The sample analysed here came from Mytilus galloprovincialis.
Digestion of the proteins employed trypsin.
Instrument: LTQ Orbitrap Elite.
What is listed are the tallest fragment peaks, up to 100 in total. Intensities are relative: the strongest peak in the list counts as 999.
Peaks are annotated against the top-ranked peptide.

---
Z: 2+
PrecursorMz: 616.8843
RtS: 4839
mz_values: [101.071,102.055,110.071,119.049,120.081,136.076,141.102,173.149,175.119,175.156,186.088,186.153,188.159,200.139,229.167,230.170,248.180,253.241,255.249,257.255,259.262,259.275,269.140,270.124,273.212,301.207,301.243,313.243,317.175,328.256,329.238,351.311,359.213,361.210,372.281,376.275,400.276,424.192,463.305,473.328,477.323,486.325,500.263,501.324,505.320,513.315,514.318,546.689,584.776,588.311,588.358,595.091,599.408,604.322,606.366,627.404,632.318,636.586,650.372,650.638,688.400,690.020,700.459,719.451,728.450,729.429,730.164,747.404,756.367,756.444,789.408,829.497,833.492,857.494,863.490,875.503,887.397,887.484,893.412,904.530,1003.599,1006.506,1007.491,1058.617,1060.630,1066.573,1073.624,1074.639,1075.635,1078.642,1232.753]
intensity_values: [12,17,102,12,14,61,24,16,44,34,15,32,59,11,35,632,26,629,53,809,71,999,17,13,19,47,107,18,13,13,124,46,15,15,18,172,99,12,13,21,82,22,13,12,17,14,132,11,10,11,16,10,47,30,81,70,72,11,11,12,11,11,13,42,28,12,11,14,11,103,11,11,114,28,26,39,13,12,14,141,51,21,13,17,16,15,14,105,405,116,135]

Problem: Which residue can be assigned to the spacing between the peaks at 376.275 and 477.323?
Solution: Subtraction gives 101.048, which matches the residue mass of threonine (T) (101.048).

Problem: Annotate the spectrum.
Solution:
m/z 102.055: imm(E)
m/z 230.170: intact tag
m/z 301.243: a1+
m/z 329.238: b1+
m/z 372.281: a2+
m/z 376.275: y1+
m/z 400.276: b2+
m/z 477.323: y2+
m/z 486.325: a3+
m/z 514.318: b3+
m/z 588.358: y3-H2O+
m/z 599.408: a4+
m/z 606.366: y3+
m/z 627.404: b4+
m/z 719.451: y4+
m/z 728.450: a5+
m/z 756.444: b5+
m/z 829.497: a6+
m/z 833.492: y5+
m/z 857.494: b6+
m/z 904.530: y6+
m/z 1232.753: parent+

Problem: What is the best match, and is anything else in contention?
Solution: [+229.1629]-VANIETK[+229.1629] (high)

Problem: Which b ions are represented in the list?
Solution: b1, b2, b3, b4, b5 and b6.

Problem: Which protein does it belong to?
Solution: Uncharacterized protein (MGAL_10B077433, A0A8B6HE32), residues 59 to 65.

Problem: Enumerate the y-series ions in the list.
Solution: y1, y2, y3, y4, y5 and y6.